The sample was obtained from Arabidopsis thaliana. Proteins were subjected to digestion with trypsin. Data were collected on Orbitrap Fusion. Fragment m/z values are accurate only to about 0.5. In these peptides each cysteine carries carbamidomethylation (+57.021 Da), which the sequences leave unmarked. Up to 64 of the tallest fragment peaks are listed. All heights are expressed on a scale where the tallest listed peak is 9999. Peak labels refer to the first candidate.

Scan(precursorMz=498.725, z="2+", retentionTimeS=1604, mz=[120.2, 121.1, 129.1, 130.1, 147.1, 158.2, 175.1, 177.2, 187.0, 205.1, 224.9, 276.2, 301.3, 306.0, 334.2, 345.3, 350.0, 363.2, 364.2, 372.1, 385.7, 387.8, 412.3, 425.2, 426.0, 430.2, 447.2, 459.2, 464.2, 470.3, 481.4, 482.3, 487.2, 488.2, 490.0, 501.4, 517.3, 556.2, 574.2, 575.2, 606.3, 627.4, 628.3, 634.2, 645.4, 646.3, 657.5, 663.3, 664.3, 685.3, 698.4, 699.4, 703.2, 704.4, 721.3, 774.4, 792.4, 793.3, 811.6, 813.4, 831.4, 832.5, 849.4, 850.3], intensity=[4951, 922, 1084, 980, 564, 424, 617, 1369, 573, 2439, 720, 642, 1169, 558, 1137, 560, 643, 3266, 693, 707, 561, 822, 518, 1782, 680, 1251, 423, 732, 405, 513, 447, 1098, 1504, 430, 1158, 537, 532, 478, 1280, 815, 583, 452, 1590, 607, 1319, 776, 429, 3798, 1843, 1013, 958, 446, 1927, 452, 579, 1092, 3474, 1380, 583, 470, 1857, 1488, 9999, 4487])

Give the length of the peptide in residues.
Length: 8 residues.

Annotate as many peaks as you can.
y1 +K 147.1, y2 +E 276.2, y3 +S 363.2, y5 +YH 663.3, y6 +E 792.4, y7 +G 849.4, y7(2+) 425.2, b2 +FG 205.1, b3 +E 334.2, b5 +YH 634.2, b6 +S 721.3, y1-18 129.1, y4-18 482.3, y5-18 645.4, y6-18 774.4, y6-18(2+) 387.8, y7-18 831.4, b2-18 187.0, b6-18 703.2, a2 177.2, parent-18(2+) 490.0, y3+i 364.2, y5+i 664.3, b6-18+i 704.4, y6+i 793.3

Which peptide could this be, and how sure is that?
FGEYHSEK
Reliability: confident
Other possibilities: none found

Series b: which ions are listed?
b2, b3, b5 and b6.

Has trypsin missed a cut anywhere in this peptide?
It has none.

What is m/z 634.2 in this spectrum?
m/z 634.2, ion b5, the first 5 residues (FGEYH), charge 1+.

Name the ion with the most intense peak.
The ion observed at m/z 849.4 is y7. It represents the last 7 residues (GEYHSEK), charge 1+.